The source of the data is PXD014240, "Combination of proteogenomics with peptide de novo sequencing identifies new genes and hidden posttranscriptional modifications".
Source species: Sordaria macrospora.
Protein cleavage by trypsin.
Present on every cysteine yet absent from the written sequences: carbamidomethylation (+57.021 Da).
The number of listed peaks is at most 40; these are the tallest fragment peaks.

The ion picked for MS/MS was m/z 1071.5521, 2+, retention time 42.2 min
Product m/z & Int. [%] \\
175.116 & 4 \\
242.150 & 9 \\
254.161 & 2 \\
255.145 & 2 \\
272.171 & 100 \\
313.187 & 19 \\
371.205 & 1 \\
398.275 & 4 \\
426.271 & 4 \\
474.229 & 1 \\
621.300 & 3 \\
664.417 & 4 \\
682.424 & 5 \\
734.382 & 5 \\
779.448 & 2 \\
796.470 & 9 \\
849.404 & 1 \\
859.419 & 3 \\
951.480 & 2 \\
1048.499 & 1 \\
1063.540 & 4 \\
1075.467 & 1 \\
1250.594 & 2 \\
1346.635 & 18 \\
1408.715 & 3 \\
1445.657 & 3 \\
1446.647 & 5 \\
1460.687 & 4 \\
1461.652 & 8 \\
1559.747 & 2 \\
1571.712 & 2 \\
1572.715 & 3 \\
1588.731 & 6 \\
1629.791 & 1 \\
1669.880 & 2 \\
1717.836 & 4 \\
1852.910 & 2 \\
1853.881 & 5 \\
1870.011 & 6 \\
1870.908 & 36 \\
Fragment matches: 175.116 y1; 242.150 b2; 254.161 y2-H2O; 255.145 y2-NH3; 272.171 y2; 313.187 b3; 371.205 internal-KQN; 398.275 a4; 426.271 b4; 474.229 y4; 621.300 y5; 664.417 b6-H2O; 682.424 b6; 734.382 y6; 779.448 b7-NH3; 796.470 b7; 849.404 y7; 1048.499 y9; 1346.635 y12; 1408.715 b13; 1460.687 y13; 1571.712 y14-NH3; 1572.715 y14-NH3 iso1; 1588.731 y14; 1852.910 b17-H2O; 1853.881 b17-NH3; 1870.908 b17
Candidates, best first: {"LQAIKQNPSNAQDLFSDPR": 0.99}
Molecular formula: C92H148N28O31
Monoisotopic mass: 2141.0865 Da
Precursor mass error: +1.5 ppm
Explained intensity: 86%
Bond coverage: 13 of 18
Observed mass: 2141.090 Da
Order not fixed by the main ion series: L1-Q2, P8-N10, A11-Q12, S16-D17